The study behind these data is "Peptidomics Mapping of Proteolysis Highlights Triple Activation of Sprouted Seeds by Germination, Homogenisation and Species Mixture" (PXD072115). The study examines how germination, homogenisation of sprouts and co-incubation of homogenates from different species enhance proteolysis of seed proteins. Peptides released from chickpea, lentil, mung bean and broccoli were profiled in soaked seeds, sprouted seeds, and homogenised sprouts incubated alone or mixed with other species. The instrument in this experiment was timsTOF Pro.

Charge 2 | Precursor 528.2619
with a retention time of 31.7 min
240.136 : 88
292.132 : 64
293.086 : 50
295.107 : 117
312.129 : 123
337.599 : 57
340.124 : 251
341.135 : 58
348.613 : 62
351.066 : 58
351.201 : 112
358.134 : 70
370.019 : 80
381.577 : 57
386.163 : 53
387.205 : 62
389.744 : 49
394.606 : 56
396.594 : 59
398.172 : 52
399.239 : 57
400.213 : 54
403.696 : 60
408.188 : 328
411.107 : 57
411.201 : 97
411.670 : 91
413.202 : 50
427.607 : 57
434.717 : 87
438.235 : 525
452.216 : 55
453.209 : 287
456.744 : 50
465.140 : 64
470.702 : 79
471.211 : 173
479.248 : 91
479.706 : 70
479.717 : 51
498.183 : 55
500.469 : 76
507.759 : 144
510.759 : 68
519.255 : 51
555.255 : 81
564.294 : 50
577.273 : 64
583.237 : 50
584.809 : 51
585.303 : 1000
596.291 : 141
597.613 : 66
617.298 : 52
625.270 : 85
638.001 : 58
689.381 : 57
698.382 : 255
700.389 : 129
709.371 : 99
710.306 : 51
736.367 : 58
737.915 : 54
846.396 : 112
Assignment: EGGNIFSGFK [90%]
Formula: C48H70N12O15; Calculated mass: 1054.5084 Da; Precursor mass error: +0.8 ppm; Intensity explained: 40%; Backbone bonds with an ion: 4 of 9; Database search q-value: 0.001; Observed mass: 1054.509 Da; Specificity: one end was not made by the enzyme; Order taken from the database: E1-N4, G8-K10
Ion assignments: y3 (351.201), y4 (438.235), y5 (585.303), y6 (698.382), b4 (358.134), b5 (471.211), b4-H2O (340.124), b5-H2O (453.209), precursor-H2O^2 (519.255)